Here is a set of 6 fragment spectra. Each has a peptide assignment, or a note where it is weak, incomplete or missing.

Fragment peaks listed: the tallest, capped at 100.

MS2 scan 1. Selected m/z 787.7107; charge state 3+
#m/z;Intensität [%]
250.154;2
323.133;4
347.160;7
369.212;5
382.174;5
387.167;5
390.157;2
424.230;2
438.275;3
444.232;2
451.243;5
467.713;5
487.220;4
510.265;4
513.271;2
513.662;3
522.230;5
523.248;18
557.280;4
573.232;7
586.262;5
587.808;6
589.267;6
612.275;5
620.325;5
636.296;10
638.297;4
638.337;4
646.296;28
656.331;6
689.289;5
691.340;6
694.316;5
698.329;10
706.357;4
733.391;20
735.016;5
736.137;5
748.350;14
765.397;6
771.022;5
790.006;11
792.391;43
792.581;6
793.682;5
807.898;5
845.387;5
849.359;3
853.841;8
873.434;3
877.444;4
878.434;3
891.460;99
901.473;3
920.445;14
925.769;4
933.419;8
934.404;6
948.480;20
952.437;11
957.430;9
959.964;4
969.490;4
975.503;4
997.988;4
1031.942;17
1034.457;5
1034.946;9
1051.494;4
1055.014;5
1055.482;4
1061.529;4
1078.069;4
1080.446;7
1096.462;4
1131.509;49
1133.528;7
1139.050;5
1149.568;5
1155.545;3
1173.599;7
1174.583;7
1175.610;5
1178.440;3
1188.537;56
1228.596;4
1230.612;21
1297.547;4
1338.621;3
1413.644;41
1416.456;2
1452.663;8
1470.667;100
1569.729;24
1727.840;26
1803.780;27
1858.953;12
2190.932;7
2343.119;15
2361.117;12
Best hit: TGPP(ox)GPP(ox)GVVGPQGPTGETGPMGER
Est. probability: 35%
Labelled peaks: 369.212: int. P(ox)GVV; 387.167: int. TGPM; 523.248: b6; 586.262: y12-NH3++; 589.267: y5; 636.296: b7; 646.296: y6; 698.329: y14-H2O++; 735.016: y23+++; 792.391: b9; 873.434: b10-H2O; 891.460: b10; 933.419: y9; 948.480: b11; 959.964: y20-NH3++; 1034.457: y10; 1131.509: y11; 1173.599: b13; 1188.537: y12; 1230.612: b14; 1413.644: y14; 1452.663: y15-H2O; 1470.667: y15; 1569.729: y16; 2361.117: p

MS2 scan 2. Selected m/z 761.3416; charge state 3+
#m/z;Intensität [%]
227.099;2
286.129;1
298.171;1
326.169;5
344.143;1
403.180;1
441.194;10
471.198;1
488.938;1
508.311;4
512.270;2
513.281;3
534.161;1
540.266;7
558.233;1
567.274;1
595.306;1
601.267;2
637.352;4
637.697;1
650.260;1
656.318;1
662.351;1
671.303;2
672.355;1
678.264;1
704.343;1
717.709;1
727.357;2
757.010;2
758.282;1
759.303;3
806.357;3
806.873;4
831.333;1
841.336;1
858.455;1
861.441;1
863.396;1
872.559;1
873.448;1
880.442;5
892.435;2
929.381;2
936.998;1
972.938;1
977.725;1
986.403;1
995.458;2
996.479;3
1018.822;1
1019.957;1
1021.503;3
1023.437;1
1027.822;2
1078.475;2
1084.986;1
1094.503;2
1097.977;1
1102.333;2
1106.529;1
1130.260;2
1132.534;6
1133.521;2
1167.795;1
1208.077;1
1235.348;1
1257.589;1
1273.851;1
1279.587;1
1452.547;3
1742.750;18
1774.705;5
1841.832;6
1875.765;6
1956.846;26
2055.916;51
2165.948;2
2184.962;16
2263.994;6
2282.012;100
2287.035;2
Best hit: PEVDVMC(cam)TAFHDNEETFLK
Est. probability: 99%
Labelled peaks: 227.099: b2; 298.171: a3; 326.169: b3; 344.143: int. EVD; 441.194: b4; 471.198: int. AFHD; 508.311: y4; 512.270: a5; 540.266: b5; 637.352: y5; 671.303: b6; 806.357: y13++; 831.333: b7; 880.442: y7; 929.381: b16-H2O++; 995.458: y8; 1019.957: y17-NH3++; 1132.534: y9; 1279.587: y10; 1742.750: y14; 1774.705: b15; 1841.832: y15; 1875.765: b16; 1956.846: y16; 2055.916: y17; 2184.962: y18; 2282.012: p

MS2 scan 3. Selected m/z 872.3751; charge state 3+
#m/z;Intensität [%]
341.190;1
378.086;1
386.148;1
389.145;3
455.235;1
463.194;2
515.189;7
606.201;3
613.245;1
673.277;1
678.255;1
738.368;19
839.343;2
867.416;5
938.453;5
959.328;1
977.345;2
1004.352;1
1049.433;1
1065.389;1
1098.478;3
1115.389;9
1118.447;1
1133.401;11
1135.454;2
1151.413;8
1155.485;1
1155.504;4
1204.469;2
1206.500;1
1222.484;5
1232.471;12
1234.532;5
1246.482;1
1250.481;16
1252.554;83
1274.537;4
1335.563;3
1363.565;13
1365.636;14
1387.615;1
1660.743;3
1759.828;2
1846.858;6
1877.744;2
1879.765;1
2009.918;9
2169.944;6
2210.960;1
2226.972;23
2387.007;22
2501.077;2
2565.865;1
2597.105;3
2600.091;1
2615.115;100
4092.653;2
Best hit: no confident match

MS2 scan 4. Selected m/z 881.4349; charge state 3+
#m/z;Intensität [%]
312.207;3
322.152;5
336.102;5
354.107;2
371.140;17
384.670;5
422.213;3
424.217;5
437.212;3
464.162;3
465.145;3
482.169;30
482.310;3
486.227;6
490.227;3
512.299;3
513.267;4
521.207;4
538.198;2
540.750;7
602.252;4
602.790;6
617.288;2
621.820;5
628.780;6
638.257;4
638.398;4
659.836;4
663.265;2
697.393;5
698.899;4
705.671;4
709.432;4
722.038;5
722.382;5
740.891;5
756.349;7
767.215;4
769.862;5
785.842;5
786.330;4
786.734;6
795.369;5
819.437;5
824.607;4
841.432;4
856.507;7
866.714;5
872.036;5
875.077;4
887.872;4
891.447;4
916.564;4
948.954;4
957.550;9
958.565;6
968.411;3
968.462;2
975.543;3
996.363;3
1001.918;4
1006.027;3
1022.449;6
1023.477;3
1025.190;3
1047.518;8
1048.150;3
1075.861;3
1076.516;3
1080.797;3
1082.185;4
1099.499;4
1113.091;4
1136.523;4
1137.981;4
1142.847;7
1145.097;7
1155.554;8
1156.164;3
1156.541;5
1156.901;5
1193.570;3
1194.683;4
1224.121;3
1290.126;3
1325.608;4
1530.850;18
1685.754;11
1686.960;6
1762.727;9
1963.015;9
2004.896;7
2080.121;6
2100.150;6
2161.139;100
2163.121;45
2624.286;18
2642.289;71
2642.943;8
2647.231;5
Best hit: CSYQPTM(ox)EGVHTVHVTFAGVPIPR
Est. probability: 75%
Could also be: CSYQP(ox)TMEGVHTVHVTFAGVPIPR [10%]
Labelled peaks, assuming the first: 336.102: b3-H2O; 354.107: b3; 464.162: b4-H2O; 465.145: b4-NH3; 482.169: b4; 482.310: y4; 490.227: int. YQPT; 638.398: y6; 697.393: y13++; 709.432: y7; 856.507: y8; 957.550: y9; 996.363: b9-NH3; 1022.449: b19-H2O++; 1113.091: y21-CH4SO++; 1145.097: y21++; 1530.850: y14; 1685.754: b15; 1686.960: y16; 1963.015: y18; 2004.896: b18; 2161.139: y20; 2642.289: p

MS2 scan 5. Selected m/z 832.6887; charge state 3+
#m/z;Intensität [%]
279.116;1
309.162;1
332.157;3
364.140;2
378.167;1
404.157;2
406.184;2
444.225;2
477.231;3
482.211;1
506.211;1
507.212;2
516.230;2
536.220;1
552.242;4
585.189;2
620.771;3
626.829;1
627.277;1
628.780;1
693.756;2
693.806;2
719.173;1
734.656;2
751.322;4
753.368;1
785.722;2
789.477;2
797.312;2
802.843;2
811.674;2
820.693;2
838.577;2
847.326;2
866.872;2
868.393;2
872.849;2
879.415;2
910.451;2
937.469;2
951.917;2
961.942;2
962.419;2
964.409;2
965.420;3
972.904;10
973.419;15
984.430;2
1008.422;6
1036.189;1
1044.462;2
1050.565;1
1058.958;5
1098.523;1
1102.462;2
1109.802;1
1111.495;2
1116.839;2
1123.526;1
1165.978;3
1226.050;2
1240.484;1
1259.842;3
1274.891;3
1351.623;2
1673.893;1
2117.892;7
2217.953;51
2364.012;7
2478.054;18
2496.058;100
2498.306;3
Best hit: MFTTAPDQVDKEDEDFQESNK, carrying a sodium ion in place of a proton (+21.982 Da) at an undetermined site
Est. probability: 40%
Labelled peaks: 279.116: b2; 477.231: y4; 552.242: b5; 628.780: b11++; 802.843: y13++; 866.872: y14++; 872.849: b15++; 964.409: y16-NH3++; 972.904: y16++; 1008.422: y17++; 1058.958: y18++; 1240.484: y10; 2217.953: y19

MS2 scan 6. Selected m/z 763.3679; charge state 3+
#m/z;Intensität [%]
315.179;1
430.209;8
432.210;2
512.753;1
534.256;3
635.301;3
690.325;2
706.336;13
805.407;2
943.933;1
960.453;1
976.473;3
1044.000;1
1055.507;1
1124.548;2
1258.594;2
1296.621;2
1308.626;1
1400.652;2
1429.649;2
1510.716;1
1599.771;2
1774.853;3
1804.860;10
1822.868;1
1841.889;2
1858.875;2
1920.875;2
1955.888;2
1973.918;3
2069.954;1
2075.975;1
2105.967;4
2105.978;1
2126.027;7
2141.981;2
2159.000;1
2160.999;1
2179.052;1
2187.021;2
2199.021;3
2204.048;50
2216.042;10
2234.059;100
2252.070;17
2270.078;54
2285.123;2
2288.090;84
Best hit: KWDPYK(hex)QGFGNVATNTDGK
Est. probability: 40%
Labelled peaks: 315.179: b2; 430.209: b3; 534.256: y5; 635.301: y6; 690.325: b5; 706.336: y7; 805.407: y8; 976.473: y10; 1308.626: y13; 1858.875: y16; 1955.888: y17-H2O; 1973.918: y17; 2141.981: b18; 2288.090: p

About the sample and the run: The specimen is from Homo sapiens. Peptides were generated by digestion with trypsin. The experiment used timsTOF Pro as its mass spectrometer. These are deconvoluted peaks, so an ion of higher charge, the precursor included, can appear at its 1+ m/z.